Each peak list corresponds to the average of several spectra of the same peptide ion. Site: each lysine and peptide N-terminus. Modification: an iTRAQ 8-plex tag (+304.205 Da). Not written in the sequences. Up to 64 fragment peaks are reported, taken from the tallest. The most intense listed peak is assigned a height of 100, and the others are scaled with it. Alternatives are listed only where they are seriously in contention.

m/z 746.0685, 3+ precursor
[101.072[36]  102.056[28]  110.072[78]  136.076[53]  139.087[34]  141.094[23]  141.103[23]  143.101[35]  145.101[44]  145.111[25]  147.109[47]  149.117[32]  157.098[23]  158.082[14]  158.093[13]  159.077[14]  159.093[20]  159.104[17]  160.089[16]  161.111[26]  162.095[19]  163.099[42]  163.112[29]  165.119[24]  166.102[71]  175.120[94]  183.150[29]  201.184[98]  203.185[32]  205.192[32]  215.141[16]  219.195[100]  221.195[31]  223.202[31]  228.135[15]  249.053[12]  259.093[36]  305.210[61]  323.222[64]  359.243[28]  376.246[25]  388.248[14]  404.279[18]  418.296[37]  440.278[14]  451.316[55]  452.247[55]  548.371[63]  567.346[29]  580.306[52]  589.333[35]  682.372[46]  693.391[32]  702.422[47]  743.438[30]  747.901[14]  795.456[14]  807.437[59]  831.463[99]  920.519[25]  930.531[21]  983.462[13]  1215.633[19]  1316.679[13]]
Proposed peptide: M[+15.9949]QLNITGNNVEITEALR
Probability: 99%
Alternatives: none in contention
PTMs: oxidation on M1
Monoisotopic mass: 2235.1836 Da
From protein: Ribosome hibernation promoting factor (hpf, P0AFX0)
Taxon: Escherichia coli
Order not fixed by the main ion series: G7-N9, T13-E14, A15-L16
What each peak is: 101.072 (imm Q); 102.056 (imm E); 158.093 (y1-NH3); 175.120 (y1); 305.210 (intact tag); 359.243 (y3); 452.247 (b1); 580.306 (b2); 589.333 (y5); 693.391 (b3); 702.422 (y6); 743.438 (b4-CH4SO); 807.437 (b4); 831.463 (y7); 920.519 (b5); 930.531 (y8); 1215.633 (y11); 1316.679 (y12)

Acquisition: The origin of the sample is Escherichia coli. Fragmentation used: HCD.